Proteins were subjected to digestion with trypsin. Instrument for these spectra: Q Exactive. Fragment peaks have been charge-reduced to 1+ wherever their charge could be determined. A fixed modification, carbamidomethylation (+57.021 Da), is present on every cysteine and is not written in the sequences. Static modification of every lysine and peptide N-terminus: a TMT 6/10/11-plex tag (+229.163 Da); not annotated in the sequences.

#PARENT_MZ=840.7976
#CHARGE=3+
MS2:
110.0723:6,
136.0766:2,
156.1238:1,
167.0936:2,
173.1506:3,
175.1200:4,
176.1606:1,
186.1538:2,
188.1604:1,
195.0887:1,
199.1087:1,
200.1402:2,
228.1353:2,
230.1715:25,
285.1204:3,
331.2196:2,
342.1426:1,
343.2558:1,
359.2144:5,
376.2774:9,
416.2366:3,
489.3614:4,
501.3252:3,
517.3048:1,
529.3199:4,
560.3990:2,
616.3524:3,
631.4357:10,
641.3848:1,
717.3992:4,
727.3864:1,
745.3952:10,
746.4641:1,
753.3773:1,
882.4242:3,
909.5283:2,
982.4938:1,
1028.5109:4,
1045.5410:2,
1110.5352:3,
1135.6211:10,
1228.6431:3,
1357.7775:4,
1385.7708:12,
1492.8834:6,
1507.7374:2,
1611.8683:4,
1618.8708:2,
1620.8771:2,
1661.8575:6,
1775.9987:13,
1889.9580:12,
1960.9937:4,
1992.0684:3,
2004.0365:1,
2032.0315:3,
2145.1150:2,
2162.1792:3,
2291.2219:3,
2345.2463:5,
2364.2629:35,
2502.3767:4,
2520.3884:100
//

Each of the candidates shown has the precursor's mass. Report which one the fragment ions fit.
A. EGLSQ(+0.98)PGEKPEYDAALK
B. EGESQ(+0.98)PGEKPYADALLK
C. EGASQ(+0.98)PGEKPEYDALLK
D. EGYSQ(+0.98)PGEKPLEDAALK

A
Matched b and y ions: 23 for A, 8 for B, 8 for C and 12 for D.

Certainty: 0.99
What each peak is: [(376.2774, "y1"), (489.3614, "y2"), (560.3990, "y3"), (631.4357, "y4"), (746.4641, "y5"), (909.5283, "y6"), (1135.6211, "y8"), (1492.8834, "y9"), (1775.9987, "y12"), (1992.0684, "y14"), (2162.1792, "y16"), (359.2144, "b1"), (416.2366, "b2"), (529.3199, "b3"), (616.3524, "b4"), (745.3952, "b5"), (1028.5109, "b8"), (1385.7708, "b9"), (1611.8683, "b11"), (1889.9580, "b13"), (1960.9937, "b14"), (2032.0315, "b15"), (2145.1150, "b16"), (727.3864, "b5-H2O"), (331.2196, "a1"), (501.3252, "a3"), (717.3992, "a5"), (1357.7775, "a9"), (2004.0365, "a15"), (2520.3884, "p"), (641.3848, "int PGEK"), (136.0766, "Imm-Y"), (230.1715, "intact tag")]